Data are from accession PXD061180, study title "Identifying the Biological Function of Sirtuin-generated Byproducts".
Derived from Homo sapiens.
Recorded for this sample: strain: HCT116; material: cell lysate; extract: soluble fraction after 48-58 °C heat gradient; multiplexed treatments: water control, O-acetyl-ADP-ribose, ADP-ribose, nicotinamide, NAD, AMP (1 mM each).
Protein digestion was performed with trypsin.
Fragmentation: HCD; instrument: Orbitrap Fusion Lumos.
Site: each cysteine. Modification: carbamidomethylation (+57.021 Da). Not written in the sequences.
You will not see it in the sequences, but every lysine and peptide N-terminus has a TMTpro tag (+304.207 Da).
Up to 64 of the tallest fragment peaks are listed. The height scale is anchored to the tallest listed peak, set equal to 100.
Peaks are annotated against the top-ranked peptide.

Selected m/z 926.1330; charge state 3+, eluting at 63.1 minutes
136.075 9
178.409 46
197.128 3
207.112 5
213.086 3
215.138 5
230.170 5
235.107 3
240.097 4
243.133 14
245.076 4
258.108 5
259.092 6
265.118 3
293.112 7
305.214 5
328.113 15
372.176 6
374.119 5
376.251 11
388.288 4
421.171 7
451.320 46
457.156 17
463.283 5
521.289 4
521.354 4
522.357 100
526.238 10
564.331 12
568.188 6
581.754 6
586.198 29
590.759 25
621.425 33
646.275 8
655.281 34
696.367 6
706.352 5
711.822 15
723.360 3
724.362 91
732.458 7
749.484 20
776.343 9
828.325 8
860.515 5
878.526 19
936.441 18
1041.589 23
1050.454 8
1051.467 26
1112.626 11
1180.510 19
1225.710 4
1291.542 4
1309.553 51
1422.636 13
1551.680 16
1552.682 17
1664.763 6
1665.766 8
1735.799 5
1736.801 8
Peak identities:
  451.320 y1 +K
  522.357 y2 +A
  621.425 y3 +V
  749.484 y4 +Q
  878.526 y5 +E
  1041.589 y6 +Y
  1112.626 y7 +A
  1225.710 y8 +L
  376.251 b1 +A
  463.283 b2 +S
  564.331 b3 +T
  724.362 b4 +C
  936.441 b6 +PD
  1051.467 b7 +D
  1180.510 b8 +E
  1309.553 b9 +E
  1422.636 b10 +I
  1551.680 b11 +E
  1664.763 b12 +L
  1735.799 b13 +A
  732.458 y4-NH3
  860.515 y5-H2O
  706.352 b4-H2O
  1291.542 b9-H2O
  696.367 a4
  207.112 AY-CO internal
  213.086 PD internal
  215.138 EI-CO internal
  235.107 AY internal
  240.097 EQ-H2O internal
  243.133 EI internal
  245.076 DE internal
  258.108 EQ internal
  259.092 EE internal
  265.118 YE-CO internal
  293.112 YE internal
  328.113 PDD internal
  372.176 EEI internal
  374.119 DEE internal
  421.171 YEQ internal
  457.156 PDDE internal
  586.198 PDDEE internal
  136.075 imm(Y)
  305.214 cleaved tag
  1552.682 b11 iso1
  1665.766 b12 iso1
  1736.801 b13 iso1
Sequence: ASTCPDDEEIELAYEQVAK (prob. 99%)
Chemical formula: C107[13C]14H192N24[15N]4O43S | Mass error: +0.1 ppm | Bond coverage: 17 of 18 | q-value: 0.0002 | Termini: one end was not made by the enzyme | Residues whose order the peaks leave open: P5-D6